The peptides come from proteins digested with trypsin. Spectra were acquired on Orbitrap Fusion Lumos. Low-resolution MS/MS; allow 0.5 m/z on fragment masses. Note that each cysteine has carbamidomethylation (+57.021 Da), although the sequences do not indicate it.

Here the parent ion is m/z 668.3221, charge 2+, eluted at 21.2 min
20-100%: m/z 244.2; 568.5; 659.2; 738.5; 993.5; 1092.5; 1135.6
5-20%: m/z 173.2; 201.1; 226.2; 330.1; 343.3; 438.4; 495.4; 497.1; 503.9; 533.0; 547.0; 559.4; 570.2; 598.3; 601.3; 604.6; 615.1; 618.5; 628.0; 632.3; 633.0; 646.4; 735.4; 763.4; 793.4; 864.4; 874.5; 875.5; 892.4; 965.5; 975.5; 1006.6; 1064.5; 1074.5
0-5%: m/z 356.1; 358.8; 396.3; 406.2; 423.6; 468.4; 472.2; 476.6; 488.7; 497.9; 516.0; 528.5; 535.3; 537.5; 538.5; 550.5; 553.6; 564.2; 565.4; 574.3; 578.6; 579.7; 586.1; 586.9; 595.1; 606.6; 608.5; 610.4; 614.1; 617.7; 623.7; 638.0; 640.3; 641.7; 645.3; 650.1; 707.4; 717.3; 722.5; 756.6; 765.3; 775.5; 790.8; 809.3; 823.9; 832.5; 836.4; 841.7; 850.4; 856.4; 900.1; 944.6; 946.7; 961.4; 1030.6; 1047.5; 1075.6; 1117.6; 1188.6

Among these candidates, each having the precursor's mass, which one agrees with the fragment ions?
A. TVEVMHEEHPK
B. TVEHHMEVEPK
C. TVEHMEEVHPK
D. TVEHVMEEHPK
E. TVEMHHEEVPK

The answer is E.

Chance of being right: 99%
Labelled peaks: 173.2 is a2 | 201.1 is b2 | 226.2 is y2-H2O | 244.2 is y2 | 330.1 is b3 | 343.3 is y3 | 438.4 is y7(2+) | 503.9 is y8(2+) | 547.0 is b9(2+) | 559.4 is y9-H2O(2+) | 568.5 is y9(2+) | 598.3 is b5 | 601.3 is y5 | 659.2 is p-H2O(2+) | 717.3 is b6-H2O | 735.4 is b6 | 738.5 is y6 | 864.4 is b7 | 875.5 is y7 | 965.5 is a8 | 975.5 is b8-H2O | 993.5 is b8 | 1006.6 is y8 | 1064.5 is a9 | 1074.5 is b9-H2O | 1075.6 is b9-H2O isotope | 1092.5 is b9 | 1117.6 is y9-H2O | 1135.6 is y9